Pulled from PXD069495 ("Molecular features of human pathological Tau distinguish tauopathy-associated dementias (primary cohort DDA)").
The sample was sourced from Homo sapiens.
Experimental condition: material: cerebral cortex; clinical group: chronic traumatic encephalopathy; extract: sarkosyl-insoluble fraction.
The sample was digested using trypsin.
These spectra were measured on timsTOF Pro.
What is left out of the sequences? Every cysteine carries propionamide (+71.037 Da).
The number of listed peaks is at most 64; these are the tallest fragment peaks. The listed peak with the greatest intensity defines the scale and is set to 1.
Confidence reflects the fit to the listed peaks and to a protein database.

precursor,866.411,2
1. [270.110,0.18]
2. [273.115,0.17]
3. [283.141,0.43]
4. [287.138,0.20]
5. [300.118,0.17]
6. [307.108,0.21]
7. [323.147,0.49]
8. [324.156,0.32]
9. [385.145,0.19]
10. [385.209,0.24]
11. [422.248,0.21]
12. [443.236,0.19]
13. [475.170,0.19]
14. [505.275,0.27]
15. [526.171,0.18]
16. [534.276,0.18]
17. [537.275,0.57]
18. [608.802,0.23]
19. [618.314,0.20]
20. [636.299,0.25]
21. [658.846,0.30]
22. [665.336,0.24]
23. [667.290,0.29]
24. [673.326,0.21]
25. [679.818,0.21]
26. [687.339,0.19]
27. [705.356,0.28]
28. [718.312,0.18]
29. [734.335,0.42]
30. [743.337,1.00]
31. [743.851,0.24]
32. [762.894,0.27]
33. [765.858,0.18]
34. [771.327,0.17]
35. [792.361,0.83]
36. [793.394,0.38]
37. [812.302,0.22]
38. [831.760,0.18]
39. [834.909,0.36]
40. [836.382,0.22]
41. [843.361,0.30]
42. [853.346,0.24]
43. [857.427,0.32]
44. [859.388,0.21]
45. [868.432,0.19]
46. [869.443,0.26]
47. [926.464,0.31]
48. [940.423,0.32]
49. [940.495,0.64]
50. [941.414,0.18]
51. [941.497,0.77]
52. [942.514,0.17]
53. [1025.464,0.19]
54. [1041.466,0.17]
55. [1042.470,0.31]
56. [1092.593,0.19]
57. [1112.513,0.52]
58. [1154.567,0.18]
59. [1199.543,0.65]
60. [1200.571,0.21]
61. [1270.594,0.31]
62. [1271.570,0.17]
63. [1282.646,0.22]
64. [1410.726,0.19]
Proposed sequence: FVSQASATM[Oxidation]QQYAQR
Assignment confidence: secure, 99%
Modified residues: oxidation on M9
Theoretical neutral mass: 1730.8046 Da
Backbone bonds with an ion: 9 of 14
Protein match: Oxidation resistance protein 1 (OXR1, Q8N573)
Position in protein: 571-585
Protein's organism: Homo sapiens
Residues the ladder does not order: F1-V2, S3-Q4, Y12-R15
Explained peaks: 743.337 -> y13^2; 1199.543 -> y10; 537.275 -> y4; 1112.513 -> y9; 734.335 -> y13-H2O^2; 793.394 -> y6; 940.423 -> y7; 1270.594 -> y11; 665.336 -> y5; 673.326 -> b7-H2O; 1041.466 -> y8